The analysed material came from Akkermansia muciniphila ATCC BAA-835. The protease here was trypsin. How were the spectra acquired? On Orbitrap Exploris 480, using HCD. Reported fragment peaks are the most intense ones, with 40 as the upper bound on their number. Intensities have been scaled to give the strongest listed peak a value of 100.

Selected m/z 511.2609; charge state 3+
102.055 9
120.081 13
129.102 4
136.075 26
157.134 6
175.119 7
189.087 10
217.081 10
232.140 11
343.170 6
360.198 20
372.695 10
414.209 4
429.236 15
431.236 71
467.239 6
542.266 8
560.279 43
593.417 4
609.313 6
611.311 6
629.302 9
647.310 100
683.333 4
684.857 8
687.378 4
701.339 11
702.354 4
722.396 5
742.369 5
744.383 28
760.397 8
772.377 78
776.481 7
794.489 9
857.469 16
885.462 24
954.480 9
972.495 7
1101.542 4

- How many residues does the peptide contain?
  Residues: 13.

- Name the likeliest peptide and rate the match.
  YFRFSALSEAQGR
P(correct): 99%
Competing matches: nothing close

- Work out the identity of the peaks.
  102.06 imm E, 120.08 imm F, 136.08 imm Y, 175.12 y1, 189.09 int SE-CO, 217.08 int SE, 232.14 y2, 343.17 y3-NH3, 360.20 y3, 414.21 y4-NH3, 431.24 y4, 467.24 b3, 542.27 y5-H2O, 560.28 y5, 629.30 y6-H2O, 647.31 y6, 683.33 b5-H2O, 684.86 y12²⁺, 701.34 b5, 744.38 a6, 760.40 y7, 772.38 b6, 857.47 a7, 885.46 b7, 954.48 b8-H2O, 972.50 b8, 1101.54 b9